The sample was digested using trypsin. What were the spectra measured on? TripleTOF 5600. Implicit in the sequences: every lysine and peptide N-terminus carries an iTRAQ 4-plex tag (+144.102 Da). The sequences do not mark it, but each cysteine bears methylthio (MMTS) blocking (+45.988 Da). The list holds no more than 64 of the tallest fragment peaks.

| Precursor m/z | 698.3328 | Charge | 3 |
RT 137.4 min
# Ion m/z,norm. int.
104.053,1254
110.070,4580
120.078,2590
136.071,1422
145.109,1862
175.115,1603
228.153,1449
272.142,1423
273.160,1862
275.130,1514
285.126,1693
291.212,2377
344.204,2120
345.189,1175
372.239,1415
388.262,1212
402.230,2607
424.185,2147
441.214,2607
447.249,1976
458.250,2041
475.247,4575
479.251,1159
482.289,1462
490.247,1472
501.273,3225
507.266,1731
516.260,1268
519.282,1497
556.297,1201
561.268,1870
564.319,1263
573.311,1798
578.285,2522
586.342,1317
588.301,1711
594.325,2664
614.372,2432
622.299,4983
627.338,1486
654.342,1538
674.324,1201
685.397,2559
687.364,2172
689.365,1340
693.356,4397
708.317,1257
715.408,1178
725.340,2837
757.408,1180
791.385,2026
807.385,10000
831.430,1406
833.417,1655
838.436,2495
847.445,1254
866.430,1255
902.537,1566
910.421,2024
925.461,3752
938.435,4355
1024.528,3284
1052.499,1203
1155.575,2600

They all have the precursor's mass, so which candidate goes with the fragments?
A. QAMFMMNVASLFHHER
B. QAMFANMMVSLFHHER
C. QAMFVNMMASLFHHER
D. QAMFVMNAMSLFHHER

B - QAMFANMMVSLFHHER. b and y ion matches: 7 for A, 12 for B, 7 for C and 7 for D.

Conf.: 0.99
Ions assigned:
441.214 → y3
578.285 → y4
725.340 → y5
838.436 → y6
925.461 → y7
1024.528 → y8
1155.575 → y9
344.204 → b2
475.247 → b3
693.356 → b5
807.385 → b6
938.435 → b7
708.317 → y5-NH3
447.249 → a3
104.053 → imm(M)
110.070 → imm(H)
120.078 → imm(F)
145.109 → intact tag